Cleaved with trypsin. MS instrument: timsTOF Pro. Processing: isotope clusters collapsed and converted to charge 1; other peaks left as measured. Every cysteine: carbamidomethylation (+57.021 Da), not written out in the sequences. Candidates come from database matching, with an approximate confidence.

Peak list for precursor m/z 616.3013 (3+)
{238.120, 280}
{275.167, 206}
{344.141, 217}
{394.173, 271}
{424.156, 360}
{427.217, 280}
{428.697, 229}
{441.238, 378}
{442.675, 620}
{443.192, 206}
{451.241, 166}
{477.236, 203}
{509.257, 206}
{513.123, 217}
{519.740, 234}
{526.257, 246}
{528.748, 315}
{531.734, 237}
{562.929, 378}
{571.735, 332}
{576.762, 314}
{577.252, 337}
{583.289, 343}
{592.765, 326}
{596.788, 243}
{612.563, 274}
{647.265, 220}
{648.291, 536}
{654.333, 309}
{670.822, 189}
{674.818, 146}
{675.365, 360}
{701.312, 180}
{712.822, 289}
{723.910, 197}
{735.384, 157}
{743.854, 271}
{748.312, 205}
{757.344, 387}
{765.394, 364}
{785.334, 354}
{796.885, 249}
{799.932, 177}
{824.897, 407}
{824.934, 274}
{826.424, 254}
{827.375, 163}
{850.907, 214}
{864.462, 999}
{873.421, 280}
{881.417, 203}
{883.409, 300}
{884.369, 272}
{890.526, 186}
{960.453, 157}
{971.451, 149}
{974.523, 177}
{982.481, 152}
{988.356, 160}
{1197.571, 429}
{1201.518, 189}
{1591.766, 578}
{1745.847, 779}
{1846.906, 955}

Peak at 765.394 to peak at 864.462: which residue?
The gap amounts to 99.068; the matching residue is valine (V) at residue mass 99.068.

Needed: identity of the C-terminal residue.
Lysine, K.

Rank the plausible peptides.
TPGPCAYHVVNPMIYK (firm, 99%)

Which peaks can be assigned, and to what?
b3-H2O 238.120, b13 2+ 712.822, y6 765.394, y14 2+ 824.897, b15 2+ 850.907, y7 864.462, y15 2+ 873.421, b8 884.369, y13 1591.766, y15 1745.847

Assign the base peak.
Identity of m/z 864.462: y7 - the last 7 residues (VNPMIYK), charge 1+.

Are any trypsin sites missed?
No missed cleavages.